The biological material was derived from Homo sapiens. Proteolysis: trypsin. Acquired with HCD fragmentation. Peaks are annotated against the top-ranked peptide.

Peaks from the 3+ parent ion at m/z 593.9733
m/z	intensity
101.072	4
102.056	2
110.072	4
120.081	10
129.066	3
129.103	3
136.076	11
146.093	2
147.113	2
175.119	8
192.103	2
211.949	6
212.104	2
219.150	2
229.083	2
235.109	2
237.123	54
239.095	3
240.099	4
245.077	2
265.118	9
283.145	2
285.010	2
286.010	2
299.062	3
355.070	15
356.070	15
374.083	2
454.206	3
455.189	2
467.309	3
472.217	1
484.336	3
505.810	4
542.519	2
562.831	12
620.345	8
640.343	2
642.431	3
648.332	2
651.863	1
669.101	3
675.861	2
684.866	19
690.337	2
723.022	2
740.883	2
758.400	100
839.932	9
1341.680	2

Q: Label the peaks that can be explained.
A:
101.072,Imm-Q
102.056,Imm-E
120.081,Imm-F
136.076,Imm-Y
175.119,y1
212.104,NP internal
237.123,a2
245.077,ED internal
265.118,b2
505.810,y8++
562.831,y9++
620.345,y10++
642.431,y5
675.861,y11-H2O++
684.866,y11++
758.400,y12++
839.932,y13++

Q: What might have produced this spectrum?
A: TYFEDNPRDLQLLR
Certainty: near certain

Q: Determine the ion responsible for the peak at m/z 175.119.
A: m/z 175.119 is labelled y1, which refers to the last residue (R), charge 1+.

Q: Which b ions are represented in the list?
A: b2.

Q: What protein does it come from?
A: Probable ATP-dependent RNA helicase DDX56 (DDX56, Q9NY93), residues 462 to 475.